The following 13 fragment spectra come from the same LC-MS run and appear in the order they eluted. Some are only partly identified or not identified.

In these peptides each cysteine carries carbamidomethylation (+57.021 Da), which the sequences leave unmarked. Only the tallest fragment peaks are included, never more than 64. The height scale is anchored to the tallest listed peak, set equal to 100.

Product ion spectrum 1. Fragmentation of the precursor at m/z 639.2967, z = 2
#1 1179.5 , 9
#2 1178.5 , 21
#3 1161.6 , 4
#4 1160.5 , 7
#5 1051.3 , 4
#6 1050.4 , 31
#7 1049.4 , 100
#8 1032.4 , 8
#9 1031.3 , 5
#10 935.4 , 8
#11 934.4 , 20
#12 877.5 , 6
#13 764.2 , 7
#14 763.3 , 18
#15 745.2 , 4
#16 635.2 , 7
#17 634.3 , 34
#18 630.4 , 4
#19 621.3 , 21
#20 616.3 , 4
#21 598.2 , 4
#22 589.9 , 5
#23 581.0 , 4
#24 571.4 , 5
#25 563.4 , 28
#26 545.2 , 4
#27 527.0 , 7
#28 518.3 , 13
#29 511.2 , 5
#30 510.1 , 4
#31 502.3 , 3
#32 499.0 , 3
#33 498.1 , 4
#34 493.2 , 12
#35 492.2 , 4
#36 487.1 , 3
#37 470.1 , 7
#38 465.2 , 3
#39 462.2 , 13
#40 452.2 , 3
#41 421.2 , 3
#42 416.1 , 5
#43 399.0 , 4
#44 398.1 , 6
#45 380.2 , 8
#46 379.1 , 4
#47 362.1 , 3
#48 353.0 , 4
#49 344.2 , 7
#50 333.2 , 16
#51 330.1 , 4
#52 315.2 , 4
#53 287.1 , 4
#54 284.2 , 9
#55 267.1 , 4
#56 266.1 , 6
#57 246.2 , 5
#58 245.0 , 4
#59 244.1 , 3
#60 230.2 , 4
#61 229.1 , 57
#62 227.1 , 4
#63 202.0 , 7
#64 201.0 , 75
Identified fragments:
246.2	y2 +VK
333.2	y3 +S
462.2	y4 +E
563.4	y5 +T
634.3	y6 +A
763.3	y7 +E
877.5	y8 +N
934.4	y9 +G
1049.4	y10 +N(deam)
1178.5	y11 +E
229.1	b2 +VE
344.2	b3 +N(deam)
315.2	y3-H2O
745.2	y7-H2O
1160.5	y11-H2O
498.1	b5-NH3
201.0	a2
487.1	a5
635.2	y6 M+1
764.2	y7 M+1
935.4	y9 M+1
1050.4	y10 M+1
1161.6	y11-H2O M+1
1179.5	y11 M+1
Ranking:
1. VEN(deam)GNEATESVK (firm, 99%)
Molecular formula: C51H84N14O24; Mass error: +0.4 ppm; Intensity explained: 69%; Species: Bacillus subtilis

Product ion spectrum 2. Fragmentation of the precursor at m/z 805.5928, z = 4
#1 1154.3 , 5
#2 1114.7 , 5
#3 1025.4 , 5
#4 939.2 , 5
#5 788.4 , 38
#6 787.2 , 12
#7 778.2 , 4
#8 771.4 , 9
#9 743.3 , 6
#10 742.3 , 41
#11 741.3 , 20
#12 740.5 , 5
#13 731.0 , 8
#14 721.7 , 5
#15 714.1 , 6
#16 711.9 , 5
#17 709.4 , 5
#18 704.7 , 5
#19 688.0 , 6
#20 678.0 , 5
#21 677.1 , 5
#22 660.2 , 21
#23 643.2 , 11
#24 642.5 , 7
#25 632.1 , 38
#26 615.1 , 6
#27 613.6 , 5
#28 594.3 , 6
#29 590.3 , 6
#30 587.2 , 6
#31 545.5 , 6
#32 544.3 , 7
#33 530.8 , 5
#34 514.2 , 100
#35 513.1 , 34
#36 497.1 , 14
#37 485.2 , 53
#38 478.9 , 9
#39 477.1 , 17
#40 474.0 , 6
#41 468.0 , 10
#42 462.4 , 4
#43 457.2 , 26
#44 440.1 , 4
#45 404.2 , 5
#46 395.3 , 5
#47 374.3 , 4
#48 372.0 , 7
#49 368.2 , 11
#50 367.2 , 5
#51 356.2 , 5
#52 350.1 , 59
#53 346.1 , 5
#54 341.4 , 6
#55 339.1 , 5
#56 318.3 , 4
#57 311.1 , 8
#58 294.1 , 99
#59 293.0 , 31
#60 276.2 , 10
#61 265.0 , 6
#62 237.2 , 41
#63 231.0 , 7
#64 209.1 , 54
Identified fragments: no assignments
Ranking: unknown

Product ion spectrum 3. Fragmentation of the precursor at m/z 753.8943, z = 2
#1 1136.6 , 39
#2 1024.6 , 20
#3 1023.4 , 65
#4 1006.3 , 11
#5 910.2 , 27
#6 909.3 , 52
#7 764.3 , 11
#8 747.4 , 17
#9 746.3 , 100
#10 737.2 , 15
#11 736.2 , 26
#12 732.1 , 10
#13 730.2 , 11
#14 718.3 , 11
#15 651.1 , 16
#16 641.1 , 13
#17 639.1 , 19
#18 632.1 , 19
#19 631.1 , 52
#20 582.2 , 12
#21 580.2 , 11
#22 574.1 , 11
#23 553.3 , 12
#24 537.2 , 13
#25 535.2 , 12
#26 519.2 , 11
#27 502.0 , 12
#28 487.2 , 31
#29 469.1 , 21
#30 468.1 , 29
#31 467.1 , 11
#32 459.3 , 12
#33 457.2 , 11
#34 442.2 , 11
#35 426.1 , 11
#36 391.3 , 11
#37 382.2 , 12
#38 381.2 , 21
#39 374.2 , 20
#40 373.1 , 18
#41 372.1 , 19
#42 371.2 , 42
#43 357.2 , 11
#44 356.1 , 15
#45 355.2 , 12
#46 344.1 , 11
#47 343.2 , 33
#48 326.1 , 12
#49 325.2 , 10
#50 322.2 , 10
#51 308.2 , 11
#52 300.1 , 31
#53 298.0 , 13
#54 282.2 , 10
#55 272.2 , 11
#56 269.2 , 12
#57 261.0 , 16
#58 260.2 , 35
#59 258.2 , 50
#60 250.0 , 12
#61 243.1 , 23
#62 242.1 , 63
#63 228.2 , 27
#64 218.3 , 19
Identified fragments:
260.2	y2 +LK
487.2	y4 +NI
631.1	y6 +GS
746.3	y7 +N(deam)
909.3	y8 +Y
1023.4	y9 +N
1136.6	y10 +L
242.1	b3 +LAG
371.2	b4 +E
355.2	y3-H2O
580.2	b6-H2O
343.2	a4
632.1	y6 M+1
747.4	y7 M+1
910.2	y8 M+1
1024.6	y9 M+1
Ranking:
1. LAGELNYN(deam)GSNILK (good, 95%)
Molecular formula: C66H107N17O23; Mass error: +1.0 ppm; Intensity explained: 46%; Species: Bacillus subtilis

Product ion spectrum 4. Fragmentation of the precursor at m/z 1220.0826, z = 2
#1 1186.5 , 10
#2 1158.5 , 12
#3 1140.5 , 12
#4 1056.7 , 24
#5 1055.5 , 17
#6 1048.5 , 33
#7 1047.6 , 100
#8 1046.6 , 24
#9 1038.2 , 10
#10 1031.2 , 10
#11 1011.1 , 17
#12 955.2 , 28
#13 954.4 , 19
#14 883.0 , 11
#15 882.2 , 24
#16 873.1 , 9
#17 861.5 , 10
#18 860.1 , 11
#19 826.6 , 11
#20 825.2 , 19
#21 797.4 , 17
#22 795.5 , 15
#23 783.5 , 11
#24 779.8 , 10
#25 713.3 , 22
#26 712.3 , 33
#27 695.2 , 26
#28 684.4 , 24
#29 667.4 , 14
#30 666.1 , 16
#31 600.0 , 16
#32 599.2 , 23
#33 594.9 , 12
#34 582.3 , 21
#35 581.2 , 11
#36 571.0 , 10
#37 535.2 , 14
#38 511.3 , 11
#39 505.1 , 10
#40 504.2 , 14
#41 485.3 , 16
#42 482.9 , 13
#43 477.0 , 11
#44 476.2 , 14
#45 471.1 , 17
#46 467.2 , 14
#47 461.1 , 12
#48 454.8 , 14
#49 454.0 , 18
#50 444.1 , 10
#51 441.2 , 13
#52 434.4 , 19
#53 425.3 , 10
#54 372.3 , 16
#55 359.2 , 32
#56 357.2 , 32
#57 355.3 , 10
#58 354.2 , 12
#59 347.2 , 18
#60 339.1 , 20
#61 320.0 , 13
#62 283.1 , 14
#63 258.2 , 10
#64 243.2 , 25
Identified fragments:
347.2	y3 +GDR
535.2	y5 +TS
666.1	y6 +M
882.2	y8 +SE
357.2	b3 +KVE
471.1	b4 +N
599.2	b6 +GA
712.3	b7 +L
825.2	b8 +L
954.4	b9 +E
1055.5	b10 +T
339.1	b3-H2O
454.0	b4-NH3
581.2	b6-H2O
582.3	b6-NH3
695.2	b7-NH3
684.4	a7
797.4	a8
883.0	y8 M+1
Ranking:
1. KVENGALLETPEQFSEMTSGDR with an M+1 precursor (firm, 98%)
Molecular formula: C102H164N28O39S; Intensity explained: 34%; Species: Bacillus subtilis

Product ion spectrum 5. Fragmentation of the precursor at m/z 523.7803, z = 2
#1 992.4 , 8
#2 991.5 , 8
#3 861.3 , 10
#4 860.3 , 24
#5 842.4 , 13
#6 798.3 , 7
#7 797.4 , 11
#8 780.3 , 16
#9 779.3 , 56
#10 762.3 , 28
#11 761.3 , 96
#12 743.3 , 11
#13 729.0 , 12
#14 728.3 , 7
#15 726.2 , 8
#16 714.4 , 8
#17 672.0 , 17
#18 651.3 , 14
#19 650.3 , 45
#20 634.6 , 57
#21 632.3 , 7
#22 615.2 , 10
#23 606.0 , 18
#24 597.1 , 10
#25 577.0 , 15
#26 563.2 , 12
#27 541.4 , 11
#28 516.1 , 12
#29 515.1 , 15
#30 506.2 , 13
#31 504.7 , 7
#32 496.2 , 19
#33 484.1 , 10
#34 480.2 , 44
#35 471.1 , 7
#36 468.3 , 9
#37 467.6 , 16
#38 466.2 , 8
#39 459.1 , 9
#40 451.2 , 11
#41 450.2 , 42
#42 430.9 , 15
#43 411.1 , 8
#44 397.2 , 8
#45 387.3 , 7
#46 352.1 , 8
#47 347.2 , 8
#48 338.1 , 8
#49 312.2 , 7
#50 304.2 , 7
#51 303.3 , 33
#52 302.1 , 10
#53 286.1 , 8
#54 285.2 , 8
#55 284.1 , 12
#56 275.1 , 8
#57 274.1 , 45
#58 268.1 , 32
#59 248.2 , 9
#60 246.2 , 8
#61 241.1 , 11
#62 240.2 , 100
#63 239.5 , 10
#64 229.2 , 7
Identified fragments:
246.2	y2 +VK
303.3	y3 +G
450.2	y4 +F
563.2	y5 +I
650.3	y6 +S
761.3	y7 +E(-h2o)
860.3	y8 +V
430.9	y8++
286.1	b3 +DAV
397.2	b4 +E(-h2o)
484.1	b5 +S
597.1	b6 +I
229.2	y2-NH3
632.3	y6-H2O
743.3	y7-H2O
842.4	y8-H2O
268.1	b3-H2O
726.2	b7-H2O
451.2	y4 M+1
651.3	y6 M+1
762.3	y7 M+1
861.3	y8 M+1
Ranking:
1. DAVE(-h2o)SIFGVK (fair, 70%)
2. D(-h2o)AVESIFGVK (speculative, 15%)
The fragments leave the site open.
Species: Bacillus subtilis

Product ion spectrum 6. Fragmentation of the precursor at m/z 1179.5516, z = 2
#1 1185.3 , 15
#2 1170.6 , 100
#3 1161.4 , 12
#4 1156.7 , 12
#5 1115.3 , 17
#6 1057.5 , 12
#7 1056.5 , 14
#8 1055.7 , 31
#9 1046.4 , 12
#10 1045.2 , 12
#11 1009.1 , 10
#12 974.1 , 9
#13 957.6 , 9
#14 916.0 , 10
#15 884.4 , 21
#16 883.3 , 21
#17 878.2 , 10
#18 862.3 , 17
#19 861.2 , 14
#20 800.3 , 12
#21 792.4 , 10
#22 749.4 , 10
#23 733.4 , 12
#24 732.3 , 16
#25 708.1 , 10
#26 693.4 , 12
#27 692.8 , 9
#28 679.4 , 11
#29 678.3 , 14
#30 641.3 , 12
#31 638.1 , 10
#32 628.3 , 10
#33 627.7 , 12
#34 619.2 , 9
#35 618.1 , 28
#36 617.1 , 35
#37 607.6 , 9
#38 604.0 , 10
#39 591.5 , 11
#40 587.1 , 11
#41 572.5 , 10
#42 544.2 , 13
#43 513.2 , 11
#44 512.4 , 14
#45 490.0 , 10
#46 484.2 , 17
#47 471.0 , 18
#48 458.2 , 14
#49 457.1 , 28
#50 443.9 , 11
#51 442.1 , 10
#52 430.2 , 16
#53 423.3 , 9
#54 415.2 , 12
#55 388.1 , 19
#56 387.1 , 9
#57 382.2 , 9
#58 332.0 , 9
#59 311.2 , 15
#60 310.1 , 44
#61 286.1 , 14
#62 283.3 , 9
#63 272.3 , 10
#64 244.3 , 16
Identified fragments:
310.1	y2 +YK
457.1	y3 +F
617.1	y4 +C
732.3	y5 +D
861.2	y6 +E
1045.2	y8 +AL
587.1	y9++ +Q
286.1	b2 +ER
512.4	b4 +LI
641.3	b5 +E
883.3	b7 +LE
1055.7	b9 +GD
382.2	b3-NH3
484.2	a4
1056.5	b9 M+1
Ranking:
1. ERLIELEGDEQALEDCFYK with an M+1 precursor (fair, 70%)
2. ERLIELEGDEQ(deam)ALEDCFYK (speculative, 30%)
The extra dalton could be deamidation or an isotope peak.
Species: Bacillus subtilis

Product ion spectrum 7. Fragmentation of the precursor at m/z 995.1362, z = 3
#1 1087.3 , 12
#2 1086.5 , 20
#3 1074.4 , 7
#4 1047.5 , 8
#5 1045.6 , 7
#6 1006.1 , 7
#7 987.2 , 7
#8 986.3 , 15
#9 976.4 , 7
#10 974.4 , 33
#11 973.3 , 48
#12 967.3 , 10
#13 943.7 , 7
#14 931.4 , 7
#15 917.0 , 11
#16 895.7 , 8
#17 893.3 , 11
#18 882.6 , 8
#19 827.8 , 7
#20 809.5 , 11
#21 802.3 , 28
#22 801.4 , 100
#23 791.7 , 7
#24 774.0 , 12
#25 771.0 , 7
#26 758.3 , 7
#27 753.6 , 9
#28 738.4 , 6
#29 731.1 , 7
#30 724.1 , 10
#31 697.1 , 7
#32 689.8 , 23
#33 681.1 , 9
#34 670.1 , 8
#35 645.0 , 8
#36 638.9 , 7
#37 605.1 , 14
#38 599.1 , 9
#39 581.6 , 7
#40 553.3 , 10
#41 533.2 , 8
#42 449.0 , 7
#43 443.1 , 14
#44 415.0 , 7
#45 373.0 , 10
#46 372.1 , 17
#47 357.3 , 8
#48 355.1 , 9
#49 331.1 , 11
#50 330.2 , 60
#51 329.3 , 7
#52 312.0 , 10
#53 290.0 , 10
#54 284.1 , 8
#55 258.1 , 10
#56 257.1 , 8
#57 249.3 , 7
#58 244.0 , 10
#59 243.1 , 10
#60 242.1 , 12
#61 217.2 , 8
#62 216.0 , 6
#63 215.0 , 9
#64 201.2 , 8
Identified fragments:
290.0	y2 +DR
605.1	y4 +WE
801.4	y6 +PV
973.3	y8 +GD
1086.5	y9 +I
257.1	b3 +NAA
372.1	b4 +D
1047.5	b9
355.1	b4-NH3
802.3	y6 M+1
974.4	y8 M+1
1087.3	y9 M+1
Ranking:
1. NAADIYRNENTDLSGVYIGDPVWEDR with an M+1 precursor (fair, 80%)
2. NAADIYRNEN(deam)TDLSGVYIGDPVWEDR (speculative, 10%)
The extra dalton could be deamidation or an isotope peak.
Species: Bacillus subtilis

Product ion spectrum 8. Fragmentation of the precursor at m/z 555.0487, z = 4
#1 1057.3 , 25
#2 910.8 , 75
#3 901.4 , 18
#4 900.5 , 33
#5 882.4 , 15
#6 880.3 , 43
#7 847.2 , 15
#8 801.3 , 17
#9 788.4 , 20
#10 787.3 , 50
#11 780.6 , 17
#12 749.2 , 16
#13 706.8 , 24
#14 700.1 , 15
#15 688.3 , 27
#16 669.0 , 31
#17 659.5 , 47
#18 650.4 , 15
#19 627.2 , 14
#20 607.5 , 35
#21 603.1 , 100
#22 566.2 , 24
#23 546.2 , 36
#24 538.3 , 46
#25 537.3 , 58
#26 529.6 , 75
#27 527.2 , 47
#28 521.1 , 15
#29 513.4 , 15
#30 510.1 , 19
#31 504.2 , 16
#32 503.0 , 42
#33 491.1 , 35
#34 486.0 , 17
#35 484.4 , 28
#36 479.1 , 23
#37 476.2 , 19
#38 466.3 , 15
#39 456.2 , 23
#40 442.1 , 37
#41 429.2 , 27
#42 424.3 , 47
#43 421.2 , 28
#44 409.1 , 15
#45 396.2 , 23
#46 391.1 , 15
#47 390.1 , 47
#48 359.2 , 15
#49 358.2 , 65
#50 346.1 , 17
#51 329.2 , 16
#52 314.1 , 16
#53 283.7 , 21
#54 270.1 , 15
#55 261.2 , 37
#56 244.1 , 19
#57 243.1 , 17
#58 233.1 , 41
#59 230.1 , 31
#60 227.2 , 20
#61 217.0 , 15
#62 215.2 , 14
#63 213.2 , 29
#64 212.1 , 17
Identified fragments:
261.2	y2 +NK
358.2	y3 +P
429.2	y4 +A
215.2	y4++
566.2	y5 +H
283.7	y5++
421.2	y7++ +FQ
486.0	y8++ +E
529.6	y9++ +S
603.1	y10++ +F
659.5	y11++ +I
780.6	y13++ +EI
910.8	y15++ +PY
607.5	y15+++
669.0	y17+++ +GK
213.2	b2 +VL
270.1	b3 +G
787.3	b7
900.5	b8 +I
243.1	y2-H2O
244.1	y2-NH3
650.4	y11-H2O++ or y16+++
359.2	y3 M+1
788.4	b7 M+1
901.4	b8 M+1
Ranking:
1. VLGKPYEIIFSEFQHAPNK (firm, 99%)
Molecular formula: C105H157N25O28; Mass error: +1.2 ppm; Intensity explained: 46%; Species: Bacillus subtilis; Peptide ends: one end was not made by the enzyme

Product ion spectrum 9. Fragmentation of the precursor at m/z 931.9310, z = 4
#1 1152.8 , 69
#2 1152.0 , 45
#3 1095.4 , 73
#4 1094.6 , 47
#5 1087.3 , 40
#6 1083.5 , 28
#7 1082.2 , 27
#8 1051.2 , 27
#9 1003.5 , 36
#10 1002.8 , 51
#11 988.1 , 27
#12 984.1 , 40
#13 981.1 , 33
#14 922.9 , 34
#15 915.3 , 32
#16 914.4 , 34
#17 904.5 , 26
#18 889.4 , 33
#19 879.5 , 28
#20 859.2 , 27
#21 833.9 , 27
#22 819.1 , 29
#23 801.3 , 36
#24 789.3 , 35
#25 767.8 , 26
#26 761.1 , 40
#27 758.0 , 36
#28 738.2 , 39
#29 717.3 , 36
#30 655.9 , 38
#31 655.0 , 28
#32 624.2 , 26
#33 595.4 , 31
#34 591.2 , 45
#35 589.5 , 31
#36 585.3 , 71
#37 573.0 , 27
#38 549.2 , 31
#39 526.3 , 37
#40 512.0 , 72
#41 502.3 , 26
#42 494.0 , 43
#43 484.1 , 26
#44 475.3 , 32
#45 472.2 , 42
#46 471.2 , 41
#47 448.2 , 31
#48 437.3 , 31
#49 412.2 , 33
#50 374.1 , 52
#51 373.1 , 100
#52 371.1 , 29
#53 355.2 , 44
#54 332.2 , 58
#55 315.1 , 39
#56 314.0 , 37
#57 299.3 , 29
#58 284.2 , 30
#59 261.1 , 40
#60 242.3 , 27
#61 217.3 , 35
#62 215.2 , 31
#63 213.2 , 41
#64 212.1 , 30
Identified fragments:
373.1	y3 +PEK
585.3	y5 +PD
801.3	y7 +SE
1002.8	y18++
1094.6	y20++ +PS
1152.0	y21++ +N
448.2	b4
Ranking:
1. FGENMDGPWQM(ox)INPSPDVQLHVIDVSSEPDPEK with an M+1 precursor (tentative, 40%)
2. FGENM(ox)DGPWQMINPSPDVQLHVIDVSSEPDPEK with an M+1 precursor (tentative, 40%)
3. FGENM(ox)DGPWQMIN(deam)PSPDVQLHVIDVSSEPDPEK (speculative, 5%)
Species: Bacillus subtilis

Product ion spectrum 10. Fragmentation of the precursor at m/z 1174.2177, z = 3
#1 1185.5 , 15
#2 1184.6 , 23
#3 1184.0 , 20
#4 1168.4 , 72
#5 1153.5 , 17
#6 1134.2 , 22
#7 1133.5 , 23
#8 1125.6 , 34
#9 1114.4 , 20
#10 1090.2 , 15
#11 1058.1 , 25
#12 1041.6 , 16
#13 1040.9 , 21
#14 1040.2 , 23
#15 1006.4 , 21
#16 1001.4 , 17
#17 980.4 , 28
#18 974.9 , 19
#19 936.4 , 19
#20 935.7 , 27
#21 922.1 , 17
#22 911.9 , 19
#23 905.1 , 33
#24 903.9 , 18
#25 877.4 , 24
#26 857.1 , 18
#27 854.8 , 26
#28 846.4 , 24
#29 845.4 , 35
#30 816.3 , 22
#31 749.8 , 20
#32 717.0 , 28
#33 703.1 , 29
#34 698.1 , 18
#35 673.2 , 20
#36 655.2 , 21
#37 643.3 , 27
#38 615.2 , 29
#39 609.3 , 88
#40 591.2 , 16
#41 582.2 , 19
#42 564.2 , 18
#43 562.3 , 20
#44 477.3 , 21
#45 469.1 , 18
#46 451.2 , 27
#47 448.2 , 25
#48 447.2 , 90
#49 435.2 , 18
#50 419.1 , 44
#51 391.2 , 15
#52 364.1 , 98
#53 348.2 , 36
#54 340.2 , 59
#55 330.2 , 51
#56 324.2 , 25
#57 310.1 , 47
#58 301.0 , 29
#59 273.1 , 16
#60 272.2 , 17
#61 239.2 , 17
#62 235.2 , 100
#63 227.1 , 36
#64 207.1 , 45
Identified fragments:
310.1	y2 +YK
447.2	y3 +H
562.3	y4 +D
845.4	y6 +PW
1001.4	y7 +R
717.0	y11++
903.9	y15++
1133.5	y20++
1184.0	y21++ +T
235.2	b2 +FS
348.2	b3 +I
419.1	b4 +A
582.2	b5 +Y
905.1	b7 +WH
1006.4	b8 +T
1153.5	b9 +F
330.2	b3-H2O
564.2	b5-H2O
207.1	a2
980.4	b17++ or y25+++
448.2	y3 M+1
846.4	y6 M+1
Ranking:
1. FSIAYWHTFTADGTDVFGAATMQRPWDHYK with an M+1 precursor (firm, 99%)
Molecular formula: C164H223N41O45S; Intensity explained: 40%; Species: Bacillus subtilis

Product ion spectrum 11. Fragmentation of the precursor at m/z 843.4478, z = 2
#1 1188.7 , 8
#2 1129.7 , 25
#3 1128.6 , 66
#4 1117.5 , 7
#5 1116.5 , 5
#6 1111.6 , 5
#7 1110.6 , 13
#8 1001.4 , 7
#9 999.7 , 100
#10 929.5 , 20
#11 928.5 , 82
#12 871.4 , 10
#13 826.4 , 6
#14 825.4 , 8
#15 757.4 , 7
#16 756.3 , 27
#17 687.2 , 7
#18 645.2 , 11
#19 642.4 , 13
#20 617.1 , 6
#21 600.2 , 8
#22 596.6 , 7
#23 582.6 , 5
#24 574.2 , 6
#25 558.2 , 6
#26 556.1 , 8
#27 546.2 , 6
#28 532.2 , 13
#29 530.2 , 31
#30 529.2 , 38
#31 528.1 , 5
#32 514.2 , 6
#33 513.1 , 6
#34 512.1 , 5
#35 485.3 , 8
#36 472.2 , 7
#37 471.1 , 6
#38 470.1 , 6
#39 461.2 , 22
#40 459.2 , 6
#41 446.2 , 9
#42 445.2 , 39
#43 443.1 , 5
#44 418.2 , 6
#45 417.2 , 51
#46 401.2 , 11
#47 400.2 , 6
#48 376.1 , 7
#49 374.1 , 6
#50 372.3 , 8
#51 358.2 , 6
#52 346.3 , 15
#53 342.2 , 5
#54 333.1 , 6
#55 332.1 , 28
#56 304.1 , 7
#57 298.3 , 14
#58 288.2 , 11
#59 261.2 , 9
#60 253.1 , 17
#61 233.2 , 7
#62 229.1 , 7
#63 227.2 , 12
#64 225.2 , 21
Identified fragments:
288.2	y2 +LR
401.2	y3 +L
472.2	y4 +A
529.2	y5 +G
642.4	y6 +I
756.3	y7 +N
871.4	y8 +D
928.5	y9 +G
999.7	y10 +A
1128.6	y11 +E
227.2	b2 +LL
558.2	b5 +D(-h2o)YA
687.2	b6 +E
1110.6	y11-H2O
459.2	a4
757.4	y7 M+1
929.5	y9 M+1
1129.7	y11 M+1
Ranking:
1. LLD(-h2o)YAEAGDNIGALLR (tentative, 60%)
2. LLDYAE(-h2o)AGDNIGALLR (speculative, 10%)
The fragments leave the site open.

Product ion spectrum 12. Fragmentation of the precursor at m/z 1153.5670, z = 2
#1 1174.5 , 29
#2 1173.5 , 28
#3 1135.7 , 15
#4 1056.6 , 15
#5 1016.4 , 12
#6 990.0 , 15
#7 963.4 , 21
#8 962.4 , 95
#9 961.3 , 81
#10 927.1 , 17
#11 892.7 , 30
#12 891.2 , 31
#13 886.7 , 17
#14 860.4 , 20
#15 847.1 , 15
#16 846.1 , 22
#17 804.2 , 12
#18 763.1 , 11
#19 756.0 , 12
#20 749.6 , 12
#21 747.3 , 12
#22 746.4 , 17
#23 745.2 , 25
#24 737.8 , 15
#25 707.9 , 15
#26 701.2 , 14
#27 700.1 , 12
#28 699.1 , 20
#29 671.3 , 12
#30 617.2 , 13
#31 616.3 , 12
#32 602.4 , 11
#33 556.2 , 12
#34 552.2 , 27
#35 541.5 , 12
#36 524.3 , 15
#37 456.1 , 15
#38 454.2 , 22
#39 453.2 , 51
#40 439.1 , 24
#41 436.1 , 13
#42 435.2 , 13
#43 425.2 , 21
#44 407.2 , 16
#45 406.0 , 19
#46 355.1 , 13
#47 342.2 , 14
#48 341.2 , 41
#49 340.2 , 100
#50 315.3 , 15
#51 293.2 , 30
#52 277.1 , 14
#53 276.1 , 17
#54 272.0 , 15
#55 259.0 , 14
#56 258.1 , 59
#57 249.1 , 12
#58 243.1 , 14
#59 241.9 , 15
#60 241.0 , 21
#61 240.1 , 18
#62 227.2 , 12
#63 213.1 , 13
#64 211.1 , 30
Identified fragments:
439.1	y3 +YEQ
891.2	y7
961.3	b7
1173.5	b9 +PD
524.3	a4
671.3	a5
276.1	y2 or a2
552.2	y4 or b4
Ranking:
1. RFTFFFDPDQLPLELYEQ with an M+1 precursor (firm, 99%)
Molecular formula: C111H153N23O31; Intensity explained: 17%; Species: Bacillus subtilis

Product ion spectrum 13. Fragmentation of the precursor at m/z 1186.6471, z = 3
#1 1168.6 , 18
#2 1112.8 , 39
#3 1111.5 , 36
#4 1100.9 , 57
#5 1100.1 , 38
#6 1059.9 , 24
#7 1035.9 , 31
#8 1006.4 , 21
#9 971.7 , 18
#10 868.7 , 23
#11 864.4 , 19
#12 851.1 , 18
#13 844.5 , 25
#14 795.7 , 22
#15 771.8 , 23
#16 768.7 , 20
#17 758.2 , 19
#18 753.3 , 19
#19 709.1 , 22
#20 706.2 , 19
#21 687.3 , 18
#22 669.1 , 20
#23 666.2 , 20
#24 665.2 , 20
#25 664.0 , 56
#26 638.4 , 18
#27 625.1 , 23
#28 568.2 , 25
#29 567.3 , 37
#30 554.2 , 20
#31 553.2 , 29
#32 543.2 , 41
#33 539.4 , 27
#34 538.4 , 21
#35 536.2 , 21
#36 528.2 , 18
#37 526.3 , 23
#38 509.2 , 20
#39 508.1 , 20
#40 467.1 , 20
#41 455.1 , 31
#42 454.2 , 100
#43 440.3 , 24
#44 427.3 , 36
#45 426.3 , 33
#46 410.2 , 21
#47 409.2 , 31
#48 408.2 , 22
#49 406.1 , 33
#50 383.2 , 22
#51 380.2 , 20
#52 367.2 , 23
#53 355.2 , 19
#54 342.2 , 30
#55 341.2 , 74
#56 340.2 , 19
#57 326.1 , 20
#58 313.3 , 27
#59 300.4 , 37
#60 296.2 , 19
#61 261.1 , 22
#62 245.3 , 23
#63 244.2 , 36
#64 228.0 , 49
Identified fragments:
406.1	y4
543.2	y5 +H
1111.5	y11
1100.1	y20++
228.0	b3 +AGV
341.2	b4 +L
454.2	b5 +L
567.3	b6 +I
1059.9	b19++
638.4	a7 or y6-H2O
455.1	b5 M+1
Ranking:
1. AGVLLIVDNTFNTPYFQQPLTLGADIVLHSATK with an M+1 precursor (good, 85%)
Molecular formula: C164H258N40O48; Intensity explained: 27%; Species: Bacillus subtilis

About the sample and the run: Organism: Bacillus subtilis subsp. subtilis NCIB 3610 = ATCC 6051 = DSM 10. For digestion, trypsin was used. MS/MS fragmentation: HCD. Expect fragment mass errors of up to 0.5 m/z.